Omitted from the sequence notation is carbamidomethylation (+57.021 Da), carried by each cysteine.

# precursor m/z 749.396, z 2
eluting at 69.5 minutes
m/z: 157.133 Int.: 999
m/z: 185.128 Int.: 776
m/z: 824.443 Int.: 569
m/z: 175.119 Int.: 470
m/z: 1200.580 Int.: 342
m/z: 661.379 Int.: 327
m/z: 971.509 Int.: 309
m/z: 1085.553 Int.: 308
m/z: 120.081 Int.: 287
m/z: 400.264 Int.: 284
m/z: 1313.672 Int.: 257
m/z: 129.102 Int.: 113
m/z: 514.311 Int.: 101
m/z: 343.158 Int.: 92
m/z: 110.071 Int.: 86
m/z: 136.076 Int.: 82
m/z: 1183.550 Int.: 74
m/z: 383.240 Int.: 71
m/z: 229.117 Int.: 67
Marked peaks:
- y_1 +R, 175.119
- y_3 +PK, 400.264
- y_4 +N, 514.311
- y_5 +F, 661.379
- y_6 +Y, 824.443
- y_7 +F, 971.509
- y_8 +N, 1085.553
- y_9 +D, 1200.580
- y_10 +L, 1313.672
- b_2 +AL, 185.128
- y_3-NH3, 383.240
- y_9-NH3, 1183.550
- a_2, 157.133
- internal-LD, 229.117
- Imm-F, 120.081
- Imm-Y, 136.076
Likeliest peptide: ALLDNFYFNPKR
Posterior probability: 0.99
Other possibilities: nothing close
Modifications: none; Elemental formula: C71H104N18O18; Calculated monoisotopic mass: 1496.7776 Da; Bonds covered: 9 of 11

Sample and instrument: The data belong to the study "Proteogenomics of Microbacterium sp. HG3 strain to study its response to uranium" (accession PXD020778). Species sampled: Microbacterium sp. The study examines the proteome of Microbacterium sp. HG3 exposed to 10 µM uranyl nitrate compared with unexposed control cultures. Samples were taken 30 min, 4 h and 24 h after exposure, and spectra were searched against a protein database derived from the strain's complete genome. Recorded for this sample: strain: HG3. The digesting enzyme was trypsin. Measured on Q Exactive HF.